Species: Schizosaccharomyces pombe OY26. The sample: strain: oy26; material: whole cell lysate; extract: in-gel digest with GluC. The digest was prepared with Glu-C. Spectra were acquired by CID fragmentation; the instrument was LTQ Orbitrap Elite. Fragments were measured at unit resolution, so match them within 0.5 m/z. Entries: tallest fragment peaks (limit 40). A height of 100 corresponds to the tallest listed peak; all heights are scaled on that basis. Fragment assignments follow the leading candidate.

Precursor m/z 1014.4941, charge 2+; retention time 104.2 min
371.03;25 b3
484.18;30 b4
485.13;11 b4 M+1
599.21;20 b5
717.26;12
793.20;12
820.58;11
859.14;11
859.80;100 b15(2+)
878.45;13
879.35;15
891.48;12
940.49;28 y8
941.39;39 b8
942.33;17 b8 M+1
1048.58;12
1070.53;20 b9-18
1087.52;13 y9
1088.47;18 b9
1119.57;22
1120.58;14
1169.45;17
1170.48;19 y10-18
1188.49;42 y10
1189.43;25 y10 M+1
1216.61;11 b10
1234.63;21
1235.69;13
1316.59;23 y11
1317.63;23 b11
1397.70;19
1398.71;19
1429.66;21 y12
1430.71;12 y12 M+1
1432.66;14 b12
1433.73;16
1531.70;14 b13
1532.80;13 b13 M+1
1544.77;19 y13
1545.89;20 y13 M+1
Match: (ac)-AEQIDLKTFKTDVADYE
Chance of being right: 99%
Alternatives: none
Mods: acetylation on the N-terminus
Elemental formula: C90H138N20O33
Theoretical neutral mass: 2026.9735 Da
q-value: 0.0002
Source protein: Uncharacterized methyltransferase-like C25B8.10 (SPAC25B8.10, Q9UTA8)
Residues: 2-18
Order taken from the database: A1-Q3, A14-D15, Y16-E17